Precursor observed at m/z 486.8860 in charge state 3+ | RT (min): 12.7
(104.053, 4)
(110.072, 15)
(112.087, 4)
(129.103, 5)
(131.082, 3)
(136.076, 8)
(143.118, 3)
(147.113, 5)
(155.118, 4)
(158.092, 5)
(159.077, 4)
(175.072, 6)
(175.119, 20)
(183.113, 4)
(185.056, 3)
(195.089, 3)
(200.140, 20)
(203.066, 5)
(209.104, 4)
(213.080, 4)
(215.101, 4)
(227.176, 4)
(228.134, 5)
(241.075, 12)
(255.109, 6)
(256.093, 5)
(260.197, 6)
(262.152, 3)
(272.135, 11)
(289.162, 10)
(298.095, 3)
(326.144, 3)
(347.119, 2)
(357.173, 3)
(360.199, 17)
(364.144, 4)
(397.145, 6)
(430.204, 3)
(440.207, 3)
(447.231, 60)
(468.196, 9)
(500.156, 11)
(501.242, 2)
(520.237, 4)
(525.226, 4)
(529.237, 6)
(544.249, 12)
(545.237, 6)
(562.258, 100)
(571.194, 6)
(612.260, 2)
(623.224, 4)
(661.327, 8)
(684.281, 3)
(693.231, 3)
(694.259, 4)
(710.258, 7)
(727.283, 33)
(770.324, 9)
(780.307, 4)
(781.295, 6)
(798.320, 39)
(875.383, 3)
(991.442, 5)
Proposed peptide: NICHGSDAVDSANR
Conf.: near certain, 99%
Modified residues: none | Elemental formula: C56H91N21O23S | Monoisotopic mass: 1457.6317 Da | Mass error: +3.0 ppm | Explained intensity: 79% | Cleavages seen: 11 of 13 | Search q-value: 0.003
Fragment annotation: 110.072 = Imm-H | 112.087 = Imm-R-NH3 | 131.082 = int(SA-CO) | 158.092 = y1-NH3 | 159.077 = int(SA) | 175.072 = int(SD-CO) | 175.119 = y1 | 185.056 = int(SD-H2O) | 195.089 = int(HG) | 200.140 = a2 | 203.066 = int(SD) | 213.080 = int(CH-CO) | 215.101 = int(VD) | 228.134 = b2 | 241.075 = int(CH) | 272.135 = y2-NH3 | 289.162 = y2 | 298.095 = int(CHG) | 360.199 = y3 | 364.144 = b7^2 | 397.145 = int(HGSD) | 430.204 = y4-NH3 | 447.231 = y4 | 525.226 = b5 | 544.249 = y5-H2O | 545.237 = y5-NH3 | 562.258 = y5 | 612.260 = b6 | 661.327 = y6 | 710.258 = b7-NH3 | 727.283 = b7 | 770.324 = a8 | 780.307 = b8-H2O | 781.295 = b8-NH3 | 798.320 = b8 | 991.442 = y10

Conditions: Digest: trypsin. Tandem mass spectra were obtained by HCD.